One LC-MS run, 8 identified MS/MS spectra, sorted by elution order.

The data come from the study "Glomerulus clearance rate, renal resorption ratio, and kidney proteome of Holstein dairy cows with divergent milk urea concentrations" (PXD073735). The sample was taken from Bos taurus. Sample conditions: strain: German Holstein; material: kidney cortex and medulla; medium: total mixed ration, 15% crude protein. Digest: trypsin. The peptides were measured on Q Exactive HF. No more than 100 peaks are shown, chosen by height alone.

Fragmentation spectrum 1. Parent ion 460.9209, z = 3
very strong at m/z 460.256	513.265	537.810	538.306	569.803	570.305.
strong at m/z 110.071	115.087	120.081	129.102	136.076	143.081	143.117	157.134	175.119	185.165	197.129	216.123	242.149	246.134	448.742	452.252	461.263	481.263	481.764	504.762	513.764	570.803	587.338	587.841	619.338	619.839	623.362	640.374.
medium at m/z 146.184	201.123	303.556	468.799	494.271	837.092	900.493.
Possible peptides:
1. AAVLEVM(ox)TAFRR via the M+1 peak, probability 0.90
Elemental formula: C60H102N18O17S | Theoretical neutral mass: 1378.7391 Da | Intensity explained: 55% | Bond coverage: 5 of 11 | Protein's organism: Bos taurus | Order not fixed by the main ion series: V6-R11
Peak assignments:
| m/z | ion |
|---|---|
| 115.09 | a2+ |
| 120.08 | Imm-F |
| 143.08 | b2+ |
| 175.12 | y1+ |
| 242.15 | b3+ |
| 448.74 | y7++ |
| 481.26 | y8-CH4SO++ |
| 481.76 | y8-CH4SO++ isotope |
| 513.27 | y8++ |
| 513.76 | y8++ isotope |
| 537.81 | y9-CH4SO++ |
| 569.80 | y9++ |
| 570.31 | y9++ isotope |
| 570.80 | y9++ 2nd isotope |
| 587.34 | y10-CH4SO++ |
| 587.84 | y10-CH4SO++ isotope |
| 619.34 | y10++ |
| 619.84 | y10++ isotope |

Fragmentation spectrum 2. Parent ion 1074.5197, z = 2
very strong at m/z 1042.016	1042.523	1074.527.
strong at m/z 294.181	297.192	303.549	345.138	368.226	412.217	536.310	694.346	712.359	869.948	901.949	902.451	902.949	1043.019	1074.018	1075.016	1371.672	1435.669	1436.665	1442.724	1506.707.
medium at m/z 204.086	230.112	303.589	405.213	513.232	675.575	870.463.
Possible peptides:
1. TQDPAKAPNSPDM(ox)LEIEFK via the M+1 peak, probability 0.85
Elemental formula: C93H147N23O33S | Theoretical neutral mass: 2146.0252 Da | Intensity explained: 87% | Bond coverage: 7 of 18 | Protein's organism: Bos taurus | Order not fixed by the main ion series: T1-Q2, P4-A5, P8-E15, I16-E17, F18-K19
Peak assignments:
| m/z | ion |
|---|---|
| 230.11 | b2+ |
| 294.18 | y2+ |
| 297.19 | PAK internal |
| 345.14 | b3+ |
| 368.23 | PAKA internal |
| 405.21 | y3-H2O+ |
| 412.22 | DPAK internal |
| 513.23 | b5+ |
| 536.31 | y4+ |
| 694.35 | b7-H2O+ |
| 712.36 | b7+ |
| 869.95 | y16-CH4SO++ |
| 901.95 | y16++ |
| 902.45 | y16++ isotope |
| 902.95 | y16++ 2nd isotope |
| 1042.02 | precursor-CH4SO++ |
| 1042.52 | precursor-CH4SO++ isotope |
| 1043.02 | precursor-CH4SO++ 2nd isotope |
| 1074.02 | precursor++ |
| 1074.53 | precursor++ isotope |
| 1371.67 | y12-CH4SO+ |
| 1435.67 | y12+ |
| 1436.67 | y12+ isotope |
| 1506.71 | y13+ |

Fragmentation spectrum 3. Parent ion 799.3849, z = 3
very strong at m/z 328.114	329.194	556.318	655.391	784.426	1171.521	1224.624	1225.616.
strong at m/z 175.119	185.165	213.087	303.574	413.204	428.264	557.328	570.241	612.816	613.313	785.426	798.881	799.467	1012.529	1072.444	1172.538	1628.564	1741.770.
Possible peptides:
1. SGYESASKDFVPDDLEVQVPGR via the M+1 peak, probability 0.90
Elemental formula: C104H159N27O38 | Theoretical neutral mass: 2394.1339 Da | Intensity explained: 74% | Bond coverage: 9 of 21 | Protein's organism: Bos taurus | Order not fixed by the main ion series: S1-F10, P12-D13, D14-L15, P20-G21
Peak assignments:
| m/z | ion |
|---|---|
| 175.12 | y1+ |
| 213.09 | PD internal |
| 328.11 | PDD internal |
| 329.19 | y3+ |
| 428.26 | y4+ |
| 556.32 | y5+ |
| 570.24 | PDDLE internal |
| 612.82 | y11++ |
| 613.31 | y11++ isotope |
| 655.39 | y6+ |
| 784.43 | y7+ |
| 785.43 | y7+ isotope |
| 1012.53 | y9+ |
| 1072.44 | b10+ |
| 1171.52 | b11+ |
| 1224.62 | y11+ |

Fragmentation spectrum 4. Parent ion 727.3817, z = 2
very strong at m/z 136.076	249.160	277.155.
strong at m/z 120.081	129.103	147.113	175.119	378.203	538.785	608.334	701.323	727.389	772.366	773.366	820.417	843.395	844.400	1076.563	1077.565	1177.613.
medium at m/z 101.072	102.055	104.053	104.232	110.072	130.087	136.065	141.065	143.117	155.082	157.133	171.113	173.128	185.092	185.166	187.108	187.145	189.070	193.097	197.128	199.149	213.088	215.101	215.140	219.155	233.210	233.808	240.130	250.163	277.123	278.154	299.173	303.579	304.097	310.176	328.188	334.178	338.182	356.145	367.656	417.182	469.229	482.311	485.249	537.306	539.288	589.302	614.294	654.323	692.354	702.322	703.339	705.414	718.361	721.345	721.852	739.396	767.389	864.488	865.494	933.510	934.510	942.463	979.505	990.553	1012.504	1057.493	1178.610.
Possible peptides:
1. YITPDE(me)LANLYK, probability 0.85
Elemental formula: C68H104N14O21 | Theoretical neutral mass: 1452.7500 Da | Intensity explained: 52% | Bond coverage: 8 of 11 | Order not fixed by the main ion series: Y1-I2, E6-L7, N9-L10
Peak assignments:
| m/z | ion |
|---|---|
| 129.10 | y1-H2O+ |
| 130.09 | y1-NH3+ |
| 136.08 | Imm-Y |
| 147.11 | y1+ |
| 185.09 | PD-CO internal |
| 187.15 | IT-CO internal |
| 197.13 | IT-H2O internal |
| 213.09 | PD internal |
| 215.14 | IT internal |
| 249.16 | a2+ |
| 250.16 | a2+ isotope |
| 277.16 | b2+ |
| 299.17 | LAN internal |
| 310.18 | y2+ |
| 328.19 | E(me)LA internal |
| 356.15 | PDE(me) internal |
| 378.20 | b3+ |
| 469.23 | PDE(me)L internal |
| 537.31 | y4+ |
| 538.79 | y9++ |
| 539.29 | y9++ isotope |
| 589.30 | y10++ |
| 608.33 | y5+ |
| 864.49 | y7+ |
| 865.49 | y7+ isotope |
| 979.51 | y8+ |
| 1076.56 | y9+ |
| 1077.57 | y9+ isotope |
| 1177.61 | y10+ |
| 1178.61 | y10+ isotope |

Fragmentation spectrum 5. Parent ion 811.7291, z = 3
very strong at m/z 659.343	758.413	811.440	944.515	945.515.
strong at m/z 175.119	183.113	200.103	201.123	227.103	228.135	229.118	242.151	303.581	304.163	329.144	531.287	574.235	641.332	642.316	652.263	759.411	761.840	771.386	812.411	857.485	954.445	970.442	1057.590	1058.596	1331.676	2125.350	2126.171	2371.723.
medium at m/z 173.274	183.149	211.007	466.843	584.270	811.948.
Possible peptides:
1. AQEAC(pam)GPLEMDSALSVVQNLER via the M+2 peak, probability 0.99
Elemental formula: C100H167N29O37S2 | Theoretical neutral mass: 2430.1519 Da | Intensity explained: 63% | Bond coverage: 12 of 21 | Protein's organism: Bos taurus | Order not fixed by the main ion series: A1-Q2, A4-C5, G6-E9, M10-A13, N19-L20
Peak assignments:
| m/z | ion |
|---|---|
| 175.12 | y1+ |
| 183.11 | LS-H2O internal |
| 200.10 | b2+ |
| 201.12 | LS internal |
| 228.14 | VQ internal |
| 304.16 | y2+ |
| 329.14 | b3+ |
| 531.29 | y4+ |
| 574.24 | b5+ |
| 641.33 | y5-H2O+ |
| 642.32 | y5-NH3+ |
| 659.34 | y5+ |
| 758.41 | y6+ |
| 759.41 | y6+ isotope |
| 857.49 | y7+ |
| 944.52 | y8+ |
| 945.52 | y8+ isotope |
| 970.44 | b9+ |
| 1057.59 | y9+ |
| 1058.60 | y9+ isotope |

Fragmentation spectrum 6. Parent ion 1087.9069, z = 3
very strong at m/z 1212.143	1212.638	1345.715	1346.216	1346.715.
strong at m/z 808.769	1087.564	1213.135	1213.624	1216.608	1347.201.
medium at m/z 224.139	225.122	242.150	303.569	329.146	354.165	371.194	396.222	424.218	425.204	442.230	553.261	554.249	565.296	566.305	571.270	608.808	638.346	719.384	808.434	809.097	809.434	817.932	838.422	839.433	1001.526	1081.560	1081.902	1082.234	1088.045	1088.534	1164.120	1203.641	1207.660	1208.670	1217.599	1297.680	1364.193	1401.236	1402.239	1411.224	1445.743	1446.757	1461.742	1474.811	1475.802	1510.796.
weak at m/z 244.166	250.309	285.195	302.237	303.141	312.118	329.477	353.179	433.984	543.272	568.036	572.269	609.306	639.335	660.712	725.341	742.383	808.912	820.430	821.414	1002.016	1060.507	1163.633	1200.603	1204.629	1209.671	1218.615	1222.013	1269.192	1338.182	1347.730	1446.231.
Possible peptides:
1. QLEAEPGLPPVQPLFITVDPERDTVAAMAR via the M+1 peak, probability 0.90
Elemental formula: C145H234N38O45S | Theoretical neutral mass: 3259.6911 Da | Intensity explained: 68% | Bond coverage: 9 of 29 | Protein's organism: Bos taurus | Order not fixed by the main ion series: Q1-L2, P6-G7, P9-Q12, P13-D19, P20-D23, T24-R30
Peak assignments:
| m/z | ion |
|---|---|
| 224.14 | b2-H2O+ |
| 225.12 | b2-NH3+ |
| 242.15 | b2+ |
| 353.18 | b3-H2O+ |
| 354.17 | b3-NH3+ |
| 371.19 | b3+ |
| 424.22 | b4-H2O+ |
| 425.20 | b4-NH3+ |
| 442.23 | b4+ |
| 553.26 | b5-H2O+ |
| 554.25 | b5-NH3+ |
| 571.27 | b5+ |
| 572.27 | b5+ isotope |
| 608.81 | y11++ |
| 609.31 | y11++ isotope |
| 719.38 | y7+ |
| 725.34 | b7+ |
| 820.43 | b8-H2O+ |
| 821.41 | b8-NH3+ |
| 838.42 | b8+ |
| 1001.53 | y18++ |
| 1081.56 | precursor-H2O+++ |
| 1081.90 | precursor-H2O+++ isotope |
| 1082.23 | precursor-H2O+++ 2nd isotope |
| 1087.56 | precursor+++ |
| 1203.64 | y22-NH3++ |
| 1212.14 | y22++ |
| 1212.64 | y22++ isotope |
| 1213.14 | y22++ 2nd isotope |
| 1216.61 | y11+ |
| 1345.72 | y25++ |
| 1346.22 | y25++ isotope |
| 1346.72 | y25++ 2nd isotope |
| 1401.24 | y26-H2O++ |
| 1445.74 | y27++ |

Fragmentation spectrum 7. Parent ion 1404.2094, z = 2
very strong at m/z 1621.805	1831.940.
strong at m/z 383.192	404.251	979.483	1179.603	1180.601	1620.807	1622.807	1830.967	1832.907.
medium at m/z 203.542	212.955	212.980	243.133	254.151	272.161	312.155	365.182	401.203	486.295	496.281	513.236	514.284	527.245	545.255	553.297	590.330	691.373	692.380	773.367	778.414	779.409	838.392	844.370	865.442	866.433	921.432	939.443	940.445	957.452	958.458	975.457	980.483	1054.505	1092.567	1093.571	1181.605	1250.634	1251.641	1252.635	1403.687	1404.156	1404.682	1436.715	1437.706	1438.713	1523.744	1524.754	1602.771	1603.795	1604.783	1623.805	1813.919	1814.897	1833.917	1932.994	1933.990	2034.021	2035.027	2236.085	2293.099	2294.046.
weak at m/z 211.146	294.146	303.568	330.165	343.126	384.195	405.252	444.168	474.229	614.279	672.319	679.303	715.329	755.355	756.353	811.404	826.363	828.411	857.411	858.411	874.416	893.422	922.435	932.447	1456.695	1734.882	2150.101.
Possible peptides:
1. ELSALGSDTTPLPSWASLNSSTWGSLK via the M+2 peak, probability 0.85
2. ELSALGSDTTPLPSWASLN(deam)SSTWGSLK via the M+1 peak, probability 0.10
The extra dalton could be deamidation or an isotope peak.
Elemental formula: C124H193N31O43 | Theoretical neutral mass: 2804.3869 Da | Intensity explained: 56% | Bond coverage: 19 of 26 | Protein's organism: Bos taurus | Order not fixed by the main ion series: E1-L2, G6-D8, P11-L12, G24-K27
Peak assignments under the best match:
| m/z | ion |
|---|---|
| 211.15 | PL internal |
| 243.13 | b2+ |
| 254.15 | LSA-H2O internal |
| 272.16 | LSA internal |
| 312.16 | b3-H2O+ |
| 330.17 | b3+ |
| 383.19 | b4-H2O+ |
| 384.20 | b4-H2O+ isotope |
| 401.20 | b4+ |
| 404.25 | y4+ |
| 405.25 | y4+ isotope |
| 486.30 | a5+ |
| 496.28 | b5-H2O+ |
| 514.28 | b5+ |
| 553.30 | b6-H2O+ |
| 590.33 | y5+ |
| 691.37 | y6+ |
| 692.38 | y6+ isotope |
| 755.36 | b8-H2O+ |
| 756.35 | b8-H2O+ isotope |
| 773.37 | b8+ |
| 778.41 | y7+ |
| 865.44 | y8+ |
| 874.42 | b9+ |
| 957.45 | b10-H2O+ |
| 958.46 | b10-H2O+ isotope |
| 975.46 | b10+ |
| 979.48 | y9+ |
| 980.48 | y9+ isotope |
| 1054.51 | b11-H2O+ |
| 1092.57 | y10+ |
| 1093.57 | y10+ isotope |
| 1179.60 | y11+ |
| 1180.60 | y11+ isotope |
| 1181.61 | y11+ 2nd isotope |
| 1250.63 | y12+ |
| 1251.64 | y12+ isotope |
| 1252.64 | y12+ 2nd isotope |
| 1436.72 | y13+ |
| 1437.71 | y13+ isotope |
| 1438.71 | y13+ 2nd isotope |
| 1523.74 | y14+ |
| 1524.75 | y14+ isotope |
| 1602.77 | y15-H2O+ |
| 1620.81 | y15+ |
| 1621.81 | y15+ isotope |
| 1622.81 | y15+ 2nd isotope |
| 1623.81 | y15+ 3rd isotope |
| 1813.92 | y17-NH3+ |

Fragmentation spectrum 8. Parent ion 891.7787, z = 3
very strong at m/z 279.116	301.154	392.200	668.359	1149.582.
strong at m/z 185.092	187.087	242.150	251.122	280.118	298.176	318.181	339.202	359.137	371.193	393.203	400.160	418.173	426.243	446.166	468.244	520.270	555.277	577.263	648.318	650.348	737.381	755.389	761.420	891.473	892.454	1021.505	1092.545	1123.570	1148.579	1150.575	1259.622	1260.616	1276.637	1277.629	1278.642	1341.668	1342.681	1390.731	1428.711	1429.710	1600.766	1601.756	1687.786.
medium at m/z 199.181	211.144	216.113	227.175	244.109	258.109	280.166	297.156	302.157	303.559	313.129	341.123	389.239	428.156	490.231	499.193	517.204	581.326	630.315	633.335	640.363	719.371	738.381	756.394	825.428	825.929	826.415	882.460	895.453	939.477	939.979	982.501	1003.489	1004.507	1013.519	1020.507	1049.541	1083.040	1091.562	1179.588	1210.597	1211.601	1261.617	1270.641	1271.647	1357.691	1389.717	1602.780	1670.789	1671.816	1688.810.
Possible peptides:
1. SPLQELSPAQEEALRLDFASN(deam)GWL via the M+1 peak, probability 0.90
Elemental formula: C119H182N30O40 | Theoretical neutral mass: 2671.3130 Da | Intensity explained: 33% | Bond coverage: 13 of 23 | Protein's organism: Bos taurus | Order not fixed by the main ion series: S1-P2, P8-L14, L16-D17, F18-A19, W23-L24
Peak assignments:
| m/z | ion |
|---|---|
| 185.09 | b2+ |
| 280.17 | b3-H2O+ |
| 297.16 | PAQ internal |
| 298.18 | b3+ |
| 318.18 | y2+ |
| 339.20 | PLQ internal |
| 359.14 | N(deam)GW internal |
| 371.19 | LQE internal |
| 426.24 | b4+ |
| 446.17 | SN(deam)GW internal |
| 468.24 | PLQE internal |
| 490.23 | y4+ |
| 555.28 | b5+ |
| 577.26 | y5+ |
| 581.33 | PLQEL internal |
| 640.36 | a6+ |
| 650.35 | b6-H2O+ |
| 668.36 | b6+ |
| 737.38 | b7-H2O+ |
| 738.38 | b7-H2O+ isotope |
| 755.39 | b7+ |
| 756.39 | b7+ isotope |
| 825.43 | b15++ |
| 825.93 | b15++ isotope |
| 939.48 | b17++ |
| 939.98 | b17++ isotope |
| 1004.51 | b18-NH3++ |
| 1083.04 | b20-H2O++ |
| 1149.58 | b21++ |
| 1179.59 | y10+ |